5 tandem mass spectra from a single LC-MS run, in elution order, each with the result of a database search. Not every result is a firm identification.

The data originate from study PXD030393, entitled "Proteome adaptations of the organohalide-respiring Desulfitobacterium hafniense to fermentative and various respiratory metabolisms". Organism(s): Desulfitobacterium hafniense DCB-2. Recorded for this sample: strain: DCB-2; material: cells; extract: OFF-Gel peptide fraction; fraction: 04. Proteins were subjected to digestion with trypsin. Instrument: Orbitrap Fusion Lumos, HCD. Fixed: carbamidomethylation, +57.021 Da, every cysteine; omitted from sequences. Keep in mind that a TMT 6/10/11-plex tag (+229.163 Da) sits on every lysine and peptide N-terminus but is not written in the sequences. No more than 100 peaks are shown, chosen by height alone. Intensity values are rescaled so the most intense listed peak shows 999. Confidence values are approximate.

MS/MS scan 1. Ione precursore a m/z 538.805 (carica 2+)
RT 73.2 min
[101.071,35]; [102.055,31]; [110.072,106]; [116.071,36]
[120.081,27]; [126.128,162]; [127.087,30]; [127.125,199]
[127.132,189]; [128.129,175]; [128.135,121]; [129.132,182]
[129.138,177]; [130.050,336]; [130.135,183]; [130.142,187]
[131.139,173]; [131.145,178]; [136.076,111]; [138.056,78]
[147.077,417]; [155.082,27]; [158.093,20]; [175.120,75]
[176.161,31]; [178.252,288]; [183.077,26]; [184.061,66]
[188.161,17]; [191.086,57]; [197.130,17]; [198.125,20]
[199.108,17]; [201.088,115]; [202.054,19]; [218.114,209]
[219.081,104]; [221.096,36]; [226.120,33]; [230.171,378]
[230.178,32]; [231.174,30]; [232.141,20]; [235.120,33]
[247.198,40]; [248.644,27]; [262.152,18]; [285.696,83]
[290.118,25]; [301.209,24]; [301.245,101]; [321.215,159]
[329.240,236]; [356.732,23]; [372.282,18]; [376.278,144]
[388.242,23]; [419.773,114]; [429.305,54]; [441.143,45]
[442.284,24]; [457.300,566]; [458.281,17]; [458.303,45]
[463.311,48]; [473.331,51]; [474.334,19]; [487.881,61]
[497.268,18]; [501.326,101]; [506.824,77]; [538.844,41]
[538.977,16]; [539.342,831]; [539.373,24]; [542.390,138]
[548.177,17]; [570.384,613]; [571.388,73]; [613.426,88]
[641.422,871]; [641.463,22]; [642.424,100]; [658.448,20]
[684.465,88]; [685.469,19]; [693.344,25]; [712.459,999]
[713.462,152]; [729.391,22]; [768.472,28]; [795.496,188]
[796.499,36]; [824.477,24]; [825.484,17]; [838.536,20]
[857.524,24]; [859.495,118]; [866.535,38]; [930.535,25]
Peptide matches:
#1 VQLAAM(ox)AQ (high)
Explained intensity: 67% | Bonds covered: 7 of 7 | Protein's organism: Desulfitobacterium hafniense
Assigned peaks: 101.071: immonium Q | 126.128: reporter ion | 127.125: reporter ion | 127.132: reporter ion | 128.129: reporter ion | 128.135: reporter ion | 129.132: reporter ion | 129.138: reporter ion | 130.135: reporter ion | 130.142: reporter ion | 131.139: reporter ion | 131.145: reporter ion | 147.077: y1 | 191.086: internal AM(ox)-CO | 201.088: y2-NH3 | 218.114: y2 | 219.081: internal AM(ox) | 230.171: tag ion | 231.174: tag ion M+1 | 290.118: internal AAM(ox) | 301.245: a1 | 329.240: b1 | 429.305: a2 | 457.300: b2 | 458.303: b2 M+1 | 542.390: a3 | 570.384: b3 | 571.388: b3 M+1 | 613.426: a4 | 641.422: b4 | 642.424: b4 M+1 | 684.465: a5 | 685.469: a5 M+1 | 712.459: b5 | 713.462: b5 M+1 | 795.496: b6-CH4SO | 796.499: b6-CH4SO M+1 | 859.495: b6 | 866.535: b7-CH4SO | 930.535: b7

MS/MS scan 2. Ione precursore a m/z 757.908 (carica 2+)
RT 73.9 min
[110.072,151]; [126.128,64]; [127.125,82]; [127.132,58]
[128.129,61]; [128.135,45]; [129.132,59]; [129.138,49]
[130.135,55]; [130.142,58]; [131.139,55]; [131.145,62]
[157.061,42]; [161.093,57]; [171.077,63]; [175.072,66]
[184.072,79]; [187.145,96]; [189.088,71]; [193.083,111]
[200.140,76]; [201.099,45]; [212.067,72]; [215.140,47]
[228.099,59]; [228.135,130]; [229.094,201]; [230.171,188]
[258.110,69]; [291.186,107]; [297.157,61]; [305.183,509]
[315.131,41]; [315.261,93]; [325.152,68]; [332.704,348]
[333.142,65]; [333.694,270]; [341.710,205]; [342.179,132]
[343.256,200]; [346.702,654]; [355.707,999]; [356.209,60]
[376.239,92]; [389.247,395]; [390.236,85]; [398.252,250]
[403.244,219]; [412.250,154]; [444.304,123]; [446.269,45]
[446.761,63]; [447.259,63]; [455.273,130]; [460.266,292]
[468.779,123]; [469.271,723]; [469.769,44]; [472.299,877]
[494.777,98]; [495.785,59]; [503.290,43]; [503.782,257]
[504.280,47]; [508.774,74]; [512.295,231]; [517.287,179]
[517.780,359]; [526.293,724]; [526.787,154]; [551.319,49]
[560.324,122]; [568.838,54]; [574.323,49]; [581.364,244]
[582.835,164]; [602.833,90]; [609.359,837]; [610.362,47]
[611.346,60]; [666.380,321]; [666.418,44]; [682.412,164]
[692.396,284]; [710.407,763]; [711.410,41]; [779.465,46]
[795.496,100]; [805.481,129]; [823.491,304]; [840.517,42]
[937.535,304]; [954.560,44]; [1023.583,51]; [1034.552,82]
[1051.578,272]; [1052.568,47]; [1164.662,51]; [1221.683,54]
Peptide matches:
#1 LEHTINNLGTSS (high)
Explained intensity: 58% | Bonds covered: 10 of 11 | Protein's organism: Desulfitobacterium hafniense
Assigned peaks: 110.072: immonium H | 126.128: reporter ion | 127.125: reporter ion | 127.132: reporter ion | 128.129: reporter ion | 128.135: reporter ion | 129.132: reporter ion | 129.138: reporter ion | 130.135: reporter ion | 130.142: reporter ion | 131.139: reporter ion | 131.145: reporter ion | 161.093: internal TS-CO | 171.077: internal TS-H2O | 175.072: y2-H2O | 187.145: internal TI-CO | 189.088: internal TS | 193.083: y2 | 200.140: internal IN-CO | 201.099: internal NN-CO | 215.140: internal TI | 228.135: internal IN | 229.094: internal NN | 230.171: tag ion | 315.261: a1 | 333.142: y4-H2O | 342.179: internal INN | 343.256: b1 | 444.304: a2 | 460.266: b6-H2O++ | 469.271: b6++ | 469.769: b6++ M+1 | 472.299: b2 | 517.287: b7-H2O++ | 517.780: b7-NH3++ | 526.293: b7++ | 574.323: b8-NH3++ | 581.364: a3 | 582.835: b8++ | 602.833: b9-NH3++ | 609.359: b3 | 610.362: b3 M+1 | 611.346: b9++ | 682.412: a4 | 692.396: b4-H2O | 710.407: b4 | 711.410: b4 M+1 | 795.496: a5 | 805.481: b5-H2O | 823.491: b5 | 937.535: b6 | 1023.583: a7 | 1034.552: b7-NH3 | 1051.578: b7 | 1164.662: b8 | 1221.683: b9

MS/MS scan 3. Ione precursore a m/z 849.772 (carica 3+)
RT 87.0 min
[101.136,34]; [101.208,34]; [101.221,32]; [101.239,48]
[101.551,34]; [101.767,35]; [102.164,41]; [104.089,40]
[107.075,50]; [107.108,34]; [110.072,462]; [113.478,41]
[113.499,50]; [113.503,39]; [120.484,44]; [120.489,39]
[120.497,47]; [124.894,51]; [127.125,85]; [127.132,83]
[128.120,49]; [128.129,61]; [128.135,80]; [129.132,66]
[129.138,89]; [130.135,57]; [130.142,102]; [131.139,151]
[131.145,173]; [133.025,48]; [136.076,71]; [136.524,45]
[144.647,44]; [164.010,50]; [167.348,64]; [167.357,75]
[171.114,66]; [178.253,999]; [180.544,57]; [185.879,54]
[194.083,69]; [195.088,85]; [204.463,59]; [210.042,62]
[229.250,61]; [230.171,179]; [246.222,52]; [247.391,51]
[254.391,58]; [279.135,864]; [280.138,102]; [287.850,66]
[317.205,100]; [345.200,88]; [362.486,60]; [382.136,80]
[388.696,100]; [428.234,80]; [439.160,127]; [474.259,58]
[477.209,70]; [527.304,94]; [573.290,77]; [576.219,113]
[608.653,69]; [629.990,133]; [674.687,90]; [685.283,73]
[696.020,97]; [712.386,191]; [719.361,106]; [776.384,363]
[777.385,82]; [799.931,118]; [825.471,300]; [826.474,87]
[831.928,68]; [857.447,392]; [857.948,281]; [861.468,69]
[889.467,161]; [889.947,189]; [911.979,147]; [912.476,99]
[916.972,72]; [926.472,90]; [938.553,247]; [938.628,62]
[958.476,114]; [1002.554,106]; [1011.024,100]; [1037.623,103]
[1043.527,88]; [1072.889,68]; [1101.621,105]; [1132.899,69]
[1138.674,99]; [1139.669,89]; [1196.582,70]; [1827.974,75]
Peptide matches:
#1 DM(ox)VQGILVTHGHEDHIGALPY (medium)
Assigned peaks: 110.072: immonium H | 127.125: reporter ion | 127.132: reporter ion | 128.129: reporter ion | 128.135: reporter ion | 129.132: reporter ion | 129.138: reporter ion | 130.135: reporter ion | 130.142: reporter ion | 131.139: reporter ion | 131.145: reporter ion | 136.076: immonium Y | 230.171: tag ion | 279.135: y2 | 280.138: y2 M+1 | 317.205: a1 | 345.200: b1 | 382.136: internal HED | 428.234: b2-CH4SO | 439.160: internal GHED | 527.304: b3-CH4SO | 573.290: b3-H2O | 712.386: b5-CH4SO | 719.361: b4 | 776.384: b5 | 777.385: b5 M+1 | 825.471: b6-CH4SO | 826.474: b6-CH4SO M+1 | 831.928: b13++ | 861.468: a6 | 889.467: b6 | 938.553: b7-CH4SO | 1002.554: b7 | 1037.623: b8-CH4SO | 1101.621: b8 | 1138.674: b9-CH4SO | 1139.669: b9-CH4SO M+1

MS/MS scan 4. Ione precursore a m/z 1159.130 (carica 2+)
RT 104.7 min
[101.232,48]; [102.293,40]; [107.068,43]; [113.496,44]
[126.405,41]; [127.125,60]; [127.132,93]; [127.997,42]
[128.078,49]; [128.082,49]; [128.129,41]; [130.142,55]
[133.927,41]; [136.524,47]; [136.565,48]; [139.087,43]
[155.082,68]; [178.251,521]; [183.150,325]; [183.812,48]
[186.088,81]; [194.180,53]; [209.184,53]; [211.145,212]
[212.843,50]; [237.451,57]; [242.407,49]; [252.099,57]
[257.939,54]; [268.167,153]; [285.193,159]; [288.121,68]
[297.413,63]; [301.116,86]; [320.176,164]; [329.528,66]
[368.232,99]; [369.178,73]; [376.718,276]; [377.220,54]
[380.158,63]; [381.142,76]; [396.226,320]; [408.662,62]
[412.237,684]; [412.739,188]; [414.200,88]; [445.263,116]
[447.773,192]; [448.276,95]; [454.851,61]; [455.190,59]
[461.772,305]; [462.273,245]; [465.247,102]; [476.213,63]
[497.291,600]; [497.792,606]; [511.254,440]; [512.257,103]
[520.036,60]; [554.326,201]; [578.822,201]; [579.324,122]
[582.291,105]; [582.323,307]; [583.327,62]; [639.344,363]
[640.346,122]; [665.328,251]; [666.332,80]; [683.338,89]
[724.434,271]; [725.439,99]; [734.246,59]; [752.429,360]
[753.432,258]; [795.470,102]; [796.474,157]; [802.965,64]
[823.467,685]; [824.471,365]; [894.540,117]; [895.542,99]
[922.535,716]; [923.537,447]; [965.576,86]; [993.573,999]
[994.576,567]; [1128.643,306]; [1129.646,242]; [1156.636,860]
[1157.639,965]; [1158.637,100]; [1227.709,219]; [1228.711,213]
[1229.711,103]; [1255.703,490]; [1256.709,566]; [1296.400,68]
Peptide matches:
#1 TNHGLAVAYVPLGQDATVVY (fairly high)
Explained intensity: 61% | Bonds covered: 9 of 19 | Protein's organism: Desulfitobacterium hafniense
Assigned peaks: 127.125: reporter ion | 127.132: reporter ion | 128.129: reporter ion | 130.142: reporter ion | 268.167: internal PLG | 288.121: internal DAT | 301.116: internal GQD | 396.226: internal PLGQ | 414.200: internal LGQD | 445.263: b2 | 511.254: internal PLGQD | 512.257: internal PLGQD M+1 | 554.326: a3 | 582.291: internal PLGQDA | 582.323: b3 | 583.327: b3 M+1 | 639.344: b4 | 640.346: b4 M+1 | 724.434: a5 | 725.439: a5 M+1 | 752.429: b5 | 753.432: b5 M+1 | 795.470: a6 | 823.467: b6 | 824.471: b6 M+1 | 894.540: a7 | 895.542: a7 M+1 | 922.535: b7 | 923.537: b7 M+1 | 965.576: a8 | 993.573: b8 | 994.576: b8 M+1 | 1128.643: a9 | 1129.646: a9 M+1 | 1156.636: b9 | 1157.639: b9 M+1 | 1158.637: b9 M+2 | 1227.709: a10 | 1228.711: a10 M+1 | 1229.711: a10 M+2 | 1255.703: b10 | 1256.709: b10 M+1

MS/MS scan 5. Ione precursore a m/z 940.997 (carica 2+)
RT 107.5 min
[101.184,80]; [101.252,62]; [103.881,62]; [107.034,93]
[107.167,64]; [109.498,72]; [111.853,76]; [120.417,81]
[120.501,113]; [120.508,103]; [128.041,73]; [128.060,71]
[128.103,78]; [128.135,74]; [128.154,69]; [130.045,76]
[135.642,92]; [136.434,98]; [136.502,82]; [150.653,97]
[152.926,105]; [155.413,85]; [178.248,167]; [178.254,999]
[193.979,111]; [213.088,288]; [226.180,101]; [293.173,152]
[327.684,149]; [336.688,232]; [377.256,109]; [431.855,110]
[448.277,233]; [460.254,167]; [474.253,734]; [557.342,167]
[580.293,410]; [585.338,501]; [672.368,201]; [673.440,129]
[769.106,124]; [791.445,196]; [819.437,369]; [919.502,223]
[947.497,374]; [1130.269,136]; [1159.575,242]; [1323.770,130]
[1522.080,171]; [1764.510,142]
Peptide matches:
#1 AFHSFQPDIVGITGY (medium)
Assigned peaks: 128.135: reporter ion | 448.277: b2 | 557.342: a3 | 580.293: b8++ | 585.338: b3 | 672.368: b4 | 791.445: a5 | 819.437: b5 | 919.502: a6 | 947.497: b6 | 1159.575: b8